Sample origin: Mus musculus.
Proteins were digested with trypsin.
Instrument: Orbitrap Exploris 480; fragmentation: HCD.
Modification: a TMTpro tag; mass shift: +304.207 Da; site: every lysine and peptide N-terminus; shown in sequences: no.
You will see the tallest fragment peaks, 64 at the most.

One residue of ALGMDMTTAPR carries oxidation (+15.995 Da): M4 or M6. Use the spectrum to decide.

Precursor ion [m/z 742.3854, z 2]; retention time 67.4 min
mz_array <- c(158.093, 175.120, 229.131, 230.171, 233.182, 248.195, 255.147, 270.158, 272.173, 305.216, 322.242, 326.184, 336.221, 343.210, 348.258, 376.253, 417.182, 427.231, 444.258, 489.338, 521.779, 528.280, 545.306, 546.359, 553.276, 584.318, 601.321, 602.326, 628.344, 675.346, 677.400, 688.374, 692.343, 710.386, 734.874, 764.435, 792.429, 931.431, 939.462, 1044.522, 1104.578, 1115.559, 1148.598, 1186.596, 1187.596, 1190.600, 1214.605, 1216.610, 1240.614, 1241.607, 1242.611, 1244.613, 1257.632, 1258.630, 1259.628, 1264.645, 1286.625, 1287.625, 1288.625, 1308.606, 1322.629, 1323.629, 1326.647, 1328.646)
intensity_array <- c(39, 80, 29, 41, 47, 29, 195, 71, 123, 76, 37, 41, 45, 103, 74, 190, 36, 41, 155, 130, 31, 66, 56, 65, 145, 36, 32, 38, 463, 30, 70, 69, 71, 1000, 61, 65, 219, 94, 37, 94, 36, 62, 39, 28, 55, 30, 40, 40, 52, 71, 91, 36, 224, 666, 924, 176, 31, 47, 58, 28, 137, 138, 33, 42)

The modification must be on M6, not on M4, to fit b4 at 677.400, y6 at 692.343 and b5 at 792.429. The answer is M6, corresponding to ALGMDM[Oxidation]TTAPR.

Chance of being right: 0.99
Matched peaks:
| m/z | ion |
|---|---|
| 175.12 | y1 |
| 272.17 | y2 |
| 343.21 | y3 |
| 444.26 | y4 |
| 545.31 | y5 |
| 692.34 | y6 |
| 376.25 | b1 |
| 489.34 | b2 |
| 546.36 | b3 |
| 677.40 | b4 |
| 792.43 | b5 |
| 939.46 | b6 |
| 158.09 | y1-NH3 |
| 255.15 | y2-NH3 |
| 326.18 | y3-NH3 |
| 427.23 | y4-NH3 |
| 528.28 | y5-NH3 |
| 628.34 | y6-CH4SO |
| 931.43 | y9-CH4SO |
| 1044.52 | y10-CH4SO |
| 1148.60 | b9-CH4SO |
| 348.26 | a1 |
| 764.44 | a5 |
| 710.39 | p-CH4SO 2+ |
| 417.18 | internal LGMD |
| 305.22 | intact tag |